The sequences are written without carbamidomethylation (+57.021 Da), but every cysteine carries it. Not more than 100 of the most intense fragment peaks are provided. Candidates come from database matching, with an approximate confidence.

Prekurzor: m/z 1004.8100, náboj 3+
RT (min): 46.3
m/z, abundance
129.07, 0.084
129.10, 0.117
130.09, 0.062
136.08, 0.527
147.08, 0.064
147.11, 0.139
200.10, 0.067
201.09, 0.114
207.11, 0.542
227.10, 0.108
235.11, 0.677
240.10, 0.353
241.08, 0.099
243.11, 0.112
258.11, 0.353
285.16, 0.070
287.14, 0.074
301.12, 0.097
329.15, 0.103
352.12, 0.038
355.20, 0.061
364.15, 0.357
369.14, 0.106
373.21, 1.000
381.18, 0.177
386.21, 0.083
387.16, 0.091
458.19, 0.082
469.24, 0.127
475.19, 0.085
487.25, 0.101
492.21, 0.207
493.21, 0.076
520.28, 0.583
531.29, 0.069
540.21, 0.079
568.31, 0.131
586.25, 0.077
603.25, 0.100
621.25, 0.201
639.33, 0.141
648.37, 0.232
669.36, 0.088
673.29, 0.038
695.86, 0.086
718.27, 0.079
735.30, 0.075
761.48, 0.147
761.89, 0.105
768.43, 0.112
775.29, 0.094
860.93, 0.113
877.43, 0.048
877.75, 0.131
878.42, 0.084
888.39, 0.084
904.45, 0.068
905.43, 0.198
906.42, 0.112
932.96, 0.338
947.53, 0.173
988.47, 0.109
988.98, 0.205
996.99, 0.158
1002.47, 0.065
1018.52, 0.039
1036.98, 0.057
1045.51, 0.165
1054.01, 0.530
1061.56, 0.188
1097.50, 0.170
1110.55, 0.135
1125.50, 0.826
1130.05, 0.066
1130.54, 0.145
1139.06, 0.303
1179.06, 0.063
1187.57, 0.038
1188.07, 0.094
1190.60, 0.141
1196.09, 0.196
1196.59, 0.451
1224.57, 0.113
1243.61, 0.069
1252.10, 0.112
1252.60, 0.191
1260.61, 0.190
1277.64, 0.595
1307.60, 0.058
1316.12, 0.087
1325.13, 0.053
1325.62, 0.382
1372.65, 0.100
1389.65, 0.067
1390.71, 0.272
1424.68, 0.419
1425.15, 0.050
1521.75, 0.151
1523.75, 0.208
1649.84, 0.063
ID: YAEQENGINQGSAQMLSENGELKFPEK isolated at M+1 (strong, 90%)
Modifications: none
Cleavages seen: 23 of 26
Species: Homo sapiens
Order taken from the database: G20-L22, P25-E26
Identified fragments:
- y_1, 147.11
- y_3, 373.21
- y_4, 520.28
- y_5, 648.37
- y_8, 947.53
- y_9, 1061.56
- y_9++, 531.29
- y_10, 1190.60
- y_11, 1277.64
- y_11++, 639.33
- y_12, 1390.71
- y_12++, 695.86
- y_13, 1521.75
- y_14, 1649.84
- y_15++, 860.93
- y_16++, 904.45
- y_17++, 932.96
- y_18++, 996.99
- y_19++, 1054.01
- y_20++, 1110.55
- y_21++, 1139.06
- y_22++, 1196.09
- y_23++, 1260.61
- y_26++, 1424.68
- b_2, 235.11
- b_3, 364.15
- b_4, 492.21
- b_5, 621.25
- b_6, 735.30
- y_1-H2O, 129.10
- y_1-NH3, 130.09
- y_3-H2O, 355.20
- y_18-NH3++, 988.47
- y_19-NH3++, 1045.51
- y_21-H2O++, 1130.05
- y_21-NH3++, 1130.54
- y_22-NH3++, 1187.57
- y_23-NH3++, 1252.10
- y_24-NH3++, 1316.12
- b_4-NH3, 475.19
- b_5-H2O, 603.25
- b_6-NH3, 718.27
- b_7-NH3, 775.29
- a_2, 207.11
- int(AQ), 200.10
- int(AE), 201.09
- int(PE), 227.10
- int(EQ-H2O), 240.10
- int(NQ), 243.11
- int(EQ), 258.11
- int(NGI), 285.16
- int(SAQ), 287.14
- int(ENG), 301.12
- int(AEQ), 329.15
- int(AEQE), 458.19
- imm Y, 136.08
- y_22-NH3++ M+1, 1188.07
- y_22++ M+1, 1196.59
- y_23-NH3++ M+1, 1252.60

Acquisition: Derived from Homo sapiens. Cleaved with trypsin. Fragmentation | HCD.